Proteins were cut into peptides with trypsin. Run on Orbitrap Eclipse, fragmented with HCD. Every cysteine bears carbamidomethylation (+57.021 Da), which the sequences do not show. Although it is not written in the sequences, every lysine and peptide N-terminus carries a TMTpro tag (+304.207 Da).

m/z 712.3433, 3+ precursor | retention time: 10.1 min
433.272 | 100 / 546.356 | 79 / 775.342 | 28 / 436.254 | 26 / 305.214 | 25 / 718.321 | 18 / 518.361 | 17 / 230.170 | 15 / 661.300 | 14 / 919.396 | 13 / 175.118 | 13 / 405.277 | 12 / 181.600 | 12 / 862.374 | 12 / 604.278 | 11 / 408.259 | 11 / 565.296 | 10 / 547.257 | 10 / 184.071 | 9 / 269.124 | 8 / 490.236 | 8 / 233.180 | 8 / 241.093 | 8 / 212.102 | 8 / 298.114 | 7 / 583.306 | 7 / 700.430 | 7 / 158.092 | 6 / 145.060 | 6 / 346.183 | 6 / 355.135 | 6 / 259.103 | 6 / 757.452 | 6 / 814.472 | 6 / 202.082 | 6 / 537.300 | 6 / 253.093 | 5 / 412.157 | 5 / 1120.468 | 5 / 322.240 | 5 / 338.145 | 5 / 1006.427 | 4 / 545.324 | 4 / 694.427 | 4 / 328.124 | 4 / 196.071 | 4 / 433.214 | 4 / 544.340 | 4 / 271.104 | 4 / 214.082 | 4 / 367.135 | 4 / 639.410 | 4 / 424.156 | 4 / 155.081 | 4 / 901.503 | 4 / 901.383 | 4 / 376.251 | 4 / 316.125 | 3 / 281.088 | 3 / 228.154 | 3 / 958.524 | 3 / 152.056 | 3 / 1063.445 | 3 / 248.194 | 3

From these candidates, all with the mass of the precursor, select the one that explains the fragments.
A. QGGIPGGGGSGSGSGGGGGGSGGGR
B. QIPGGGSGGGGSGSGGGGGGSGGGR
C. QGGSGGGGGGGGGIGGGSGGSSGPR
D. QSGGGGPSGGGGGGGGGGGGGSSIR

B, peptide QIPGGGSGGGGSGSGGGGGGSGGGR.

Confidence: secure, 99%
Peak identities: 145.060 GS internal, 155.081 PG internal, 158.092 y1-NH3, 175.118 y1, 184.071 GGS-H2O internal, 202.082 GGS internal, 212.102 PGG internal, 259.103 GGGS internal, 269.124 PGGG internal, 305.214 intact tag, 346.183 y4, 405.277 a1, 433.214 y5, 433.272 b1, 490.236 y6, 518.361 a2, 546.356 b2, 547.257 y7, 604.278 y8, 661.300 y9, 700.430 b4, 718.321 y10, 757.452 b5, 775.342 y11, 814.472 b6, 862.374 y12, 901.383 y13-H2O, 901.503 b7, 919.396 y13, 958.524 b8, 1006.427 y14, 1063.445 y15, 1120.468 y16